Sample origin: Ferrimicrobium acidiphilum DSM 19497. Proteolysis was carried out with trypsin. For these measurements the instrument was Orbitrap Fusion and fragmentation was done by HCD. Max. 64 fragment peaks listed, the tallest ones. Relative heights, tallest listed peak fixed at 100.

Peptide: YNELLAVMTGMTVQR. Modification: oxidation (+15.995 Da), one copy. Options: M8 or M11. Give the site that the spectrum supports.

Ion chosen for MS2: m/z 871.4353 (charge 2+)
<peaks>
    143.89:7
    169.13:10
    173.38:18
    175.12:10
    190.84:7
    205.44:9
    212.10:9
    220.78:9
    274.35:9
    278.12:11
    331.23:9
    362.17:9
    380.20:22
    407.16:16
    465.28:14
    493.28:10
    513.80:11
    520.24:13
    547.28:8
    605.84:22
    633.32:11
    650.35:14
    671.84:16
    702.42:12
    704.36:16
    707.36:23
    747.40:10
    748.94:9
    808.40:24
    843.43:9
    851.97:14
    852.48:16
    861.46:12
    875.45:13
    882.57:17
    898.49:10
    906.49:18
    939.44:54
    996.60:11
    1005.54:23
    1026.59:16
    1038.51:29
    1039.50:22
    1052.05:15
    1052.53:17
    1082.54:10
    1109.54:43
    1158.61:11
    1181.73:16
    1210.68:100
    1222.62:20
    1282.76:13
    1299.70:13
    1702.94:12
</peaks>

The site is M11, and the peptide is written YNELLAVMTGM(ox)TVQR. A fit to y6 at 707.36 and y7 at 808.40 is obtained with M11 and not with M8.

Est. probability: 0.99
Annotation:
  175.12 y1
  707.36 y6
  808.40 y7
  939.44 y8
  1038.51 y9
  1109.54 y10
  1222.62 y11
  278.12 b2
  407.16 b3
  520.24 b4
  633.32 b5
  704.36 b6
  875.45 y8-CH4SO